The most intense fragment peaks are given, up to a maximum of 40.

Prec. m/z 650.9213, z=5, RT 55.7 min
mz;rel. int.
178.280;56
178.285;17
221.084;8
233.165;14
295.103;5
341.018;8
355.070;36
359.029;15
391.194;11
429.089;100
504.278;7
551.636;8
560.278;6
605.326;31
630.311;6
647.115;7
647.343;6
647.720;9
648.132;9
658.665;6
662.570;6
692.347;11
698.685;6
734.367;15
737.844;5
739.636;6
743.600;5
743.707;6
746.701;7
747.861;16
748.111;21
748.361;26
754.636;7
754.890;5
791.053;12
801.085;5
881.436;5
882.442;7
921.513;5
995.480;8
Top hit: KTGTLTHFKPDPTMFSTTTYNFETLSER
Reliability: 90%
Monoisotopic mass: 3249.5652 Da
Share of listed intensity explained: 14%
Bonds covered: 6 of 27
Species: Bacillus subtilis
Labelled peaks: 391.194 is y3; 504.278 is y4; 605.326 is y5; 734.367 is y6; 881.436 is y7; 995.480 is y8

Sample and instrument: organism=Bacillus subtilis subsp. subtilis str. 168. In-cell crosslinking mass spectrometry with the cleavable crosslinker DSSO was used to map protein-protein interactions in Bacillus subtilis. For this dataset the soluble proteome of crosslinked cells was separated by protein size exclusion chromatography into pools, each digested, with crosslinked peptides enriched and fractionated by cation exchange and peptide size exclusion chromatography before LC-MS; results were used to validate AlphaFold-Multimer models. Cells crosslinked in suspension with DSSO, lysed; soluble proteome fractionated by protein SEC into pools; tryptic digestion; crosslinked peptides enriched by SCX and separated by peptide SEC; Orbitrap Fusion Lumos or Q Exactive HF LC-MS/MS. Peptides were generated by digestion with trypsin. Spectrometer: Orbitrap Fusion Lumos.